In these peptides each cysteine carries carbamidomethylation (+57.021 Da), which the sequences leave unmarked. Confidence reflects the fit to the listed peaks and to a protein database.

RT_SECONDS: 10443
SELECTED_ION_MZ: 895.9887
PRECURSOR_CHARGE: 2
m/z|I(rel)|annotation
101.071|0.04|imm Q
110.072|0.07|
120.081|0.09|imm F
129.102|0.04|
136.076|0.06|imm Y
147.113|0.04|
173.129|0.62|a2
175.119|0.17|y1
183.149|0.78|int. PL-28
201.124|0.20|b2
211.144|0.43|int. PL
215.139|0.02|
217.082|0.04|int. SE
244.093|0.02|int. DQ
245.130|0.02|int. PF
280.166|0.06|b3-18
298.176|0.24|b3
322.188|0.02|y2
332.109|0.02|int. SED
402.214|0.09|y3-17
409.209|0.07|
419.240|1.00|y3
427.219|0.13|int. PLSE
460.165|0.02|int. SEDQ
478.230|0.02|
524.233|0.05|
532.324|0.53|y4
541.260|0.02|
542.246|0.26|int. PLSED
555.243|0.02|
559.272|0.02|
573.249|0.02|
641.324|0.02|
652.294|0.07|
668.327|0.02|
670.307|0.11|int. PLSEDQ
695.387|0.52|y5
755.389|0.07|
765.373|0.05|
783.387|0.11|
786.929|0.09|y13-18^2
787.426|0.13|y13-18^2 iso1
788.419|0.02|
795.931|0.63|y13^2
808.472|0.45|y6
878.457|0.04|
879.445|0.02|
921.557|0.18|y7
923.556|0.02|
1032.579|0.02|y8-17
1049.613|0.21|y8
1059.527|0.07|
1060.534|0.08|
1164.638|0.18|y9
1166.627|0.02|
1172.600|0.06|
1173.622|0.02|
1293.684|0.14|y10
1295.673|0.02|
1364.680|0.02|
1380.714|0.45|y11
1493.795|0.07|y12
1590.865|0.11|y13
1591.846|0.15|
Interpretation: TVPLSEDQLLYLPFR
Probability: 99%
Mods: none | Chemical formula: C84H131N19O24 | From protein: Prostatic acid phosphatase (ACP3, P15309) | Location: 145-159 | Taxon: Homo sapiens | Neutral mass: 1789.963 Da | Residues the ladder does not order: T1-V2

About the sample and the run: The sample was sourced from Homo sapiens. Conditions of this sample: material: prostate tissue, FFPE radical prostatectomy; method: Super-SILAC spike-in standard, Q Exactive; extract: whole cell protein extract, FASP digest, SAX fractionation. Fragmentation technique: HCD.